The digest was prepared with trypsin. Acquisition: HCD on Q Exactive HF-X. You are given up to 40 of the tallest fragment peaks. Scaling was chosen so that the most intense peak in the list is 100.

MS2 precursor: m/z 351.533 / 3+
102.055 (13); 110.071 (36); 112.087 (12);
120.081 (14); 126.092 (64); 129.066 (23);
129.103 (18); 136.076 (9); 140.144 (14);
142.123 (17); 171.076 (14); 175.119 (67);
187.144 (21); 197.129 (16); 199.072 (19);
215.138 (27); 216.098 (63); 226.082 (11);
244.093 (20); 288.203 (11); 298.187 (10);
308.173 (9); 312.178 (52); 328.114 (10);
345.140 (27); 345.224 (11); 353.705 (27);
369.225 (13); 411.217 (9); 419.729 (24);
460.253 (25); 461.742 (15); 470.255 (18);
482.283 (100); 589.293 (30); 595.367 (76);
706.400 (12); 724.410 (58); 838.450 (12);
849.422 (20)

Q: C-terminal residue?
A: R, that is, arginine.

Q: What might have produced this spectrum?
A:
* ITNEIK[Acetyl]HR - 99%

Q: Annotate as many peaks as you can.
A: {"y3": 482.28, "y4": 595.37, "y1": 175.12, "immonium K(ac)-NH3": 126.09, "TN internal": 216.10, "y5": 724.41, "y2": 312.18, "immonium H": 110.07, "TNE internal": 345.14, "y5-H2O^2": 353.71, "b2": 215.14, "y6^2": 419.73, "a2": 187.14, "NE internal": 244.09, "y7^2": 470.26, "b2-H2O": 197.13, "y7-NH3^2": 461.74, "immonium E": 102.06, "y5-H2O": 706.40, "y6": 838.45, "immonium R-NH3": 112.09, "NE-H2O internal": 226.08, "y4^2": 298.19, "y6-NH3^2": 411.22, "K[Acetyl]H internal": 308.17}